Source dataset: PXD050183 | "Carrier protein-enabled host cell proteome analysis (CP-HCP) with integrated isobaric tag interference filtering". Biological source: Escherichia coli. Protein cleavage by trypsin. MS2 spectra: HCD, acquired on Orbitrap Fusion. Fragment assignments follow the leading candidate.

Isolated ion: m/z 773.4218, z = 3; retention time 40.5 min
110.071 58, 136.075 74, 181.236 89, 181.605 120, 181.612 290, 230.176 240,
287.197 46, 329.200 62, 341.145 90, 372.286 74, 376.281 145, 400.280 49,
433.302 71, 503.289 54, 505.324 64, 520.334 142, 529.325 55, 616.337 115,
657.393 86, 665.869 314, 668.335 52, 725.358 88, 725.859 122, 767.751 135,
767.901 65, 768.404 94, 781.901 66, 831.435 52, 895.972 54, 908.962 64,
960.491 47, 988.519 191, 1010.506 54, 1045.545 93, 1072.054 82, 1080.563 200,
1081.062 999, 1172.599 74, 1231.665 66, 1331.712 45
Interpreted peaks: y(1) 376.281, y(2) 433.302, y(3) 520.334, y(4) 657.393, y(4) 2+ 329.200, y(9) 1231.665, y(9) 2+ 616.337, y(10) 2+ 665.869, b(1) 287.197, b(2) 400.280, b(3) 529.325, b(8) 988.519, a(2) 372.286, p-NH3 3+ 767.751, imm. H 110.071
Candidates: {"[TMT6plex]-GIEGSSLDVPENIVHSGK[TMT6plex] with a sodium ion in place of a proton (+21.982 Da); the site is not settled": "90%"}
From protein: Nucleotide-binding protein YajQ (yajQ, P0A8E9); Protein's organism: Escherichia coli; Precursor neutral mass: 2317.244 Da